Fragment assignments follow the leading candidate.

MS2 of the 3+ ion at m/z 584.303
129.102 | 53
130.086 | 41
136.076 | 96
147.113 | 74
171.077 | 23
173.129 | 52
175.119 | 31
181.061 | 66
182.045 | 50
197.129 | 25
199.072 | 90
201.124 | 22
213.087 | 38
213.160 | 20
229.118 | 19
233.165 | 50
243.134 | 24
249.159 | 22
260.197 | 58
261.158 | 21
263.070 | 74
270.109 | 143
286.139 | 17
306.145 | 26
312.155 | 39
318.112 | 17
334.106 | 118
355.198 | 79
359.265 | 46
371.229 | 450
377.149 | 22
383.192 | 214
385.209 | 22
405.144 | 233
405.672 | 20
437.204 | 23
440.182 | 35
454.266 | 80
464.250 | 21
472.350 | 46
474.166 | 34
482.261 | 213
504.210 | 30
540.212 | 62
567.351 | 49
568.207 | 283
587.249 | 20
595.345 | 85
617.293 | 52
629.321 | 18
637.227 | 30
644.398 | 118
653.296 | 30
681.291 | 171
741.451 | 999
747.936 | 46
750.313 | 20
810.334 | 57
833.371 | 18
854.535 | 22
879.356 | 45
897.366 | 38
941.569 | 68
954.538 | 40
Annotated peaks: 147.113 y1 +K | 260.197 y2 +L | 359.265 y3 +V | 472.350 y4 +L | 644.398 y6 +GD | 741.451 y7 +P | 371.229 y7++ | 854.535 y8 +L | 941.569 y9 +S | 263.070 b2 +DM(ox) | 334.106 b3 +A | 405.144 b4 +A | 568.207 b5 +Y | 681.291 b6 +I | 810.334 b7 +E | 897.366 b8 +S | 129.102 y1-H2O | 130.086 y1-NH3 | 199.072 b2-CH4SO | 270.109 b3-CH4SO | 504.210 b5-CH4SO | 617.293 b6-CH4SO | 833.371 b8-CH4SO | 879.356 b8-H2O | 377.149 a4 | 540.212 a5 | 653.296 a6 | 173.129 int. SL-CO | 201.124 int. SL | 213.160 int. LV | 229.118 int. DL | 243.134 int. IE | 286.139 int. GDL | 306.145 int. AAY | 355.198 int. SLPG | 383.192 int. LPGD | 385.209 int. GDLV | 482.261 int. PGDLV | 595.345 int. PGDLVL | 136.076 immonium Y
Candidate: DM(ox)AAYIESLPGDLVLK (99%)
Mods: oxidation on M2
Theoretical neutral mass: 1749.8859 Da
Intensity explained: 84%
Cleavages seen: 13 of 15
Protein match: C-type cytochrome (H16_A1121, Q0KCK9)
Position in protein: 116-131
Species: Cupriavidus necator
Neutral mass: 1749.887 Da

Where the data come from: The sample analysed here came from Cupriavidus necator H16. The sample: strain: H16 (DSM 428); genome: GCA_000009285.2; material: whole cells; setting: chemostat steady state; medium: minimal medium, ammonium limitation (fructose carbon source); dilution rate: 0.20 per hour. Enzyme used for proteolysis: trypsin. Fragmentation: HCD; instrument: Q Exactive HF.